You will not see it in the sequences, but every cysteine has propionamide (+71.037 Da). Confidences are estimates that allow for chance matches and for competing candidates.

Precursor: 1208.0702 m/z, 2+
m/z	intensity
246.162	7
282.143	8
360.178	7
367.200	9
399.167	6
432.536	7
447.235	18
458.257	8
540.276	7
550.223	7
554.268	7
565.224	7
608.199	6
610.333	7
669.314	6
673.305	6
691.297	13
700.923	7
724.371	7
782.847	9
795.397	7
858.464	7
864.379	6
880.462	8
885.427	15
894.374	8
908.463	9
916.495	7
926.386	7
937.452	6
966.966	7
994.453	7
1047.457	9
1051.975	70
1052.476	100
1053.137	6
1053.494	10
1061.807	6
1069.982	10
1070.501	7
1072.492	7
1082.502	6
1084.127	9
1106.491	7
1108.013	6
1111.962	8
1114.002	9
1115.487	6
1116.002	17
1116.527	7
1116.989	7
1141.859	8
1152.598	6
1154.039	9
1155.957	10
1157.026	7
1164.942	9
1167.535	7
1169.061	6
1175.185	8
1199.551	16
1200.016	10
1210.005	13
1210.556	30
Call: ALQPPCNLLMQSEEVEDSGGAR
Certainty: very likely
Formula: C99H163N29O37S2 | Monoisotopic mass: 2414.1206 Da | Precursor error: +2.2 ppm | Intensity explained: 37% | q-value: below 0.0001 | Species: Homo sapiens | Precursor neutral mass: 2414.126 Da
Fragment ions: {"1052.476": "y19++ isotope", "1051.975": "y19++", "447.235": "y5", "1116.002": "y20++", "1199.551": "prec-NH3++", "691.297": "y7", "908.463": "b8", "994.453": "y18-H2O++", "1152.598": "b10"}

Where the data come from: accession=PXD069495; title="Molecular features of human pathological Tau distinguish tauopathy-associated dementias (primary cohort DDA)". Taxon: Homo sapiens. The sample: material: cerebral cortex; clinical group: Alzheimer disease; extract: sarkosyl-insoluble fraction. Proteolysis was carried out with trypsin. The spectra were recorded on timsTOF Pro.